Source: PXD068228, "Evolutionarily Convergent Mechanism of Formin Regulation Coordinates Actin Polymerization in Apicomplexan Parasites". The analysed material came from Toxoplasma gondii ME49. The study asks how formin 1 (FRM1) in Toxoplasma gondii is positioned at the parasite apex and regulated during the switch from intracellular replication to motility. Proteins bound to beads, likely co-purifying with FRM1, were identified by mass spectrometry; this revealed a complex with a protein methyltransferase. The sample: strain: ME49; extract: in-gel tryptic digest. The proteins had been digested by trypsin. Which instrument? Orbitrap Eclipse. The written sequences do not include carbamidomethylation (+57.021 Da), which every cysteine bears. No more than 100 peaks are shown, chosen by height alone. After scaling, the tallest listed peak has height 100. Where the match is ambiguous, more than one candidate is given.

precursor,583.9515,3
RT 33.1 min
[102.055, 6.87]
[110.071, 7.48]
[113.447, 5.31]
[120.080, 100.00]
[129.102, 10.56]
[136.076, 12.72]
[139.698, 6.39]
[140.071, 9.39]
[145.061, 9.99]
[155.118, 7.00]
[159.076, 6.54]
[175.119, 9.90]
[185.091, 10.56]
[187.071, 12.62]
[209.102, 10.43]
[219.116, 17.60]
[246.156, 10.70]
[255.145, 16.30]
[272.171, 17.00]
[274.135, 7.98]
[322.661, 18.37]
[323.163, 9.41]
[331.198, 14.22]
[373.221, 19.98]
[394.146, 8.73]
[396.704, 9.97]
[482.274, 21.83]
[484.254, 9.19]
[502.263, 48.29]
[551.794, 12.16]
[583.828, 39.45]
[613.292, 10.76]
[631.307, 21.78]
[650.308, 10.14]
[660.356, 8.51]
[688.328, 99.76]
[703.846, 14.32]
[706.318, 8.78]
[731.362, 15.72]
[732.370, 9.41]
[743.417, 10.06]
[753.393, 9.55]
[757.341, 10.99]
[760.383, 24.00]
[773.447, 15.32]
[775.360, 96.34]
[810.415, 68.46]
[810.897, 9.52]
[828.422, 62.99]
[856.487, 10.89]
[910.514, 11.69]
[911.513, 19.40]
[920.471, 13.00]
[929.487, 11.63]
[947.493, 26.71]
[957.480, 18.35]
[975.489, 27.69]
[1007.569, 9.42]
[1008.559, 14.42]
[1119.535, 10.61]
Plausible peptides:
#1 ETLRPSSGFSGEETPR - 99%
PTMs: none
Chemical formula: C73H116N22O28
Error: -0.2 ppm
Intensity explained: 67%
Backbone bonds with an ion: 11 of 15
Protein match: AP2 domain transcription factor AP2XI-4 (AP2XI4, A0A125YUE1)
Matched peaks: 175.119 is y1; 272.171 is y2; 373.221 is y3; 502.263 is y4; 631.307 is y5; 688.328 is y6; 775.360 is y7; 703.846 is y13^2; 760.383 is y14^2; 810.897 is y15^2; 828.422 is b8; 975.489 is b9; 1119.535 is b11; 255.145 is y2-NH3; 484.254 is y4-H2O; 613.292 is y5-H2O; 757.341 is y7-H2O; 482.274 is b4-H2O; 753.393 is b7-H2O; 810.415 is b8-H2O; 957.480 is b9-H2O; 102.055 is a1; 947.493 is a9; 145.061 is int SG; 159.076 is int GE-CO; 185.091 is int PS; 187.071 is int GE; 120.080 is F immonium
Looks chimeric with: M[Oxidation]VM[Oxidation]LVETPSK/2 at m/z 583.79, with 331.198 is y3; 394.146 is b3; 660.356 is y6; 773.447 is y7